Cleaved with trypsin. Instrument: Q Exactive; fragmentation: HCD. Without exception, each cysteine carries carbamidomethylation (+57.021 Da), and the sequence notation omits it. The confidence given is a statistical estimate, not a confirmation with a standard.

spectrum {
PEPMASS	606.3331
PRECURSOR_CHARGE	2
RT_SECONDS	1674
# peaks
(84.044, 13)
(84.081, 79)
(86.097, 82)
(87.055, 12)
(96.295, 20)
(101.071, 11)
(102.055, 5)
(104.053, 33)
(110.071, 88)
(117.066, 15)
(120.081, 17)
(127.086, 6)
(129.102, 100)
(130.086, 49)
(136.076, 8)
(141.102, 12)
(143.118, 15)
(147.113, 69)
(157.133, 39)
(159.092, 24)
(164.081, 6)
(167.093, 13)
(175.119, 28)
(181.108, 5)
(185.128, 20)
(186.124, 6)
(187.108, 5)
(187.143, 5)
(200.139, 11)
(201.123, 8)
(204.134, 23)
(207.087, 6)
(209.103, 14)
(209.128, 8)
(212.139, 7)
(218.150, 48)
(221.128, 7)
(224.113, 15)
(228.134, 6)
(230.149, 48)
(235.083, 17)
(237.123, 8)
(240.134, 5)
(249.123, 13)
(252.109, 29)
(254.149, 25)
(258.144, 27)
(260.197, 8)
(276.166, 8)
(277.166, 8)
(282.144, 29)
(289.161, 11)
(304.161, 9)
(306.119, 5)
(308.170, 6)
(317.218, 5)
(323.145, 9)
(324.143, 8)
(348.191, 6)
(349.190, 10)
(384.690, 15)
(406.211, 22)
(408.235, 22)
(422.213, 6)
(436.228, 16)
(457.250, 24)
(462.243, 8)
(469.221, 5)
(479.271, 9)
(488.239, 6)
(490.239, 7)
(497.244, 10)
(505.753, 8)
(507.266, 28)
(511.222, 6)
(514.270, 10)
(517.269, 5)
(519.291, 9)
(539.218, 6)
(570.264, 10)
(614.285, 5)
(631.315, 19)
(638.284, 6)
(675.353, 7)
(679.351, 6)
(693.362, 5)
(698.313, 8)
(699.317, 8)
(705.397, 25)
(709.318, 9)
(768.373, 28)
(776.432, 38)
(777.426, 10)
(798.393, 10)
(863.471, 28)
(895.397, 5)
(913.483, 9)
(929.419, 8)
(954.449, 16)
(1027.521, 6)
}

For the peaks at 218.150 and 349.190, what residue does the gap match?
Observed difference: 131.040. Matching residue: methionine (M). Residue mass: 131.040.

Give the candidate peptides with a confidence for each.
ALNHAVSLGMAK
Estimated confidence: 0.99
Other possibilities: none in contention

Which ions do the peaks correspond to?
84.081 [imm. K-NH3], 86.097 [imm. L/I], 87.055 [imm. N], 104.053 [imm. M], 110.071 [imm. H], 129.102 [y1-H2O], 130.086 [y1-NH3], 147.113 [y1], 157.133 [a2], 181.108 [internal HA-CO], 185.128 [b2], 187.108 [internal VS], 200.139 [y2-H2O], 201.123 [y2-NH3], 209.103 [internal HA], 218.150 [y2], 224.113 [internal NH-CO], 228.134 [internal LN], 240.134 [internal AVS-H2O], 252.109 [internal NH], 258.144 [internal AVS], 282.144 [b3-NH3], 308.170 [internal HAV], 323.145 [internal NHA], 349.190 [y3], 406.211 [y4], 408.235 [a4], 422.213 [internal NHAV], 436.228 [b4], 457.250 [y9^2], 479.271 [a5], 490.239 [b5-NH3], 505.753 [y10-NH3^2], 507.266 [b5], 514.270 [y10^2], 519.291 [y5], 675.353 [b7-H2O], 693.362 [b7], 705.397 [y7], 776.432 [y8], 863.471 [b9], 913.483 [y9]

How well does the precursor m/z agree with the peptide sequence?
Compared with the calculated m/z (606.3319), the error amounts to +2.0 ppm.

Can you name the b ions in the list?
b2, b4, b5, b7 and b9.